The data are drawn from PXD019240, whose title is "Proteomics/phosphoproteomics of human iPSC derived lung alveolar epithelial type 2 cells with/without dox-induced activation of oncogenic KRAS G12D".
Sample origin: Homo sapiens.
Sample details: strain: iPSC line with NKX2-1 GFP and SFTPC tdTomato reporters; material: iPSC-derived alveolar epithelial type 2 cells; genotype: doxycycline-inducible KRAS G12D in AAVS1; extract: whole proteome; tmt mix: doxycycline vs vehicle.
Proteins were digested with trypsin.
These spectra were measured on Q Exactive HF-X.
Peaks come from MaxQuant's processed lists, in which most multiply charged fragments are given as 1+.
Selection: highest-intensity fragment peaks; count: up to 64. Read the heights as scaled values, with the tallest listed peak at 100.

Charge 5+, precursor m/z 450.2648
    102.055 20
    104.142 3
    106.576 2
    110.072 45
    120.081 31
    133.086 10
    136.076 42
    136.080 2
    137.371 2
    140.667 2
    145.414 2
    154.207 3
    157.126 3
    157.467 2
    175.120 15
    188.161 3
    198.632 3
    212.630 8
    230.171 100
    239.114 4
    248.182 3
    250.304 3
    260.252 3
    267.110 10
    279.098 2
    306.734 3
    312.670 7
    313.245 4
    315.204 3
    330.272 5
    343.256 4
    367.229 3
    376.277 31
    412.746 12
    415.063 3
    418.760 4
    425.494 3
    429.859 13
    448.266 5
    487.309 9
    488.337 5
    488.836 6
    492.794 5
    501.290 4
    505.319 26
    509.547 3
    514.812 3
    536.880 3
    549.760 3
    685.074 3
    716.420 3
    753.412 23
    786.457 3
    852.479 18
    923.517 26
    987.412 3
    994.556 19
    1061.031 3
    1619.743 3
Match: HEEK[TMT6plex]VAAYDK[TMT6plex]LEK[TMT6plex]
Match confidence: almost certain
Calculated monoisotopic mass: 2246.2879 Da
Protein match: Myosin-9 (MYH9, P35579)
Protein positions: 1401-1413
Measured neutral mass: 2246.288 Da
Residues whose order the peaks leave open: H1-E2, E3-K4, Y8-D9, K10-L11
Marked peaks: 230.171 cleaved tag | 110.072 immonium H | 136.076 immonium Y | 376.277 y1 | 505.319 y2 | 923.517 b6 | 753.412 b4 | 102.055 immonium E | 994.556 b7 | 852.479 b5 | 267.110 b2 | 487.309 y2-H2O | 488.836 y4++ M+1 | 488.337 y4++ | 239.114 a2 | 279.098 internal YD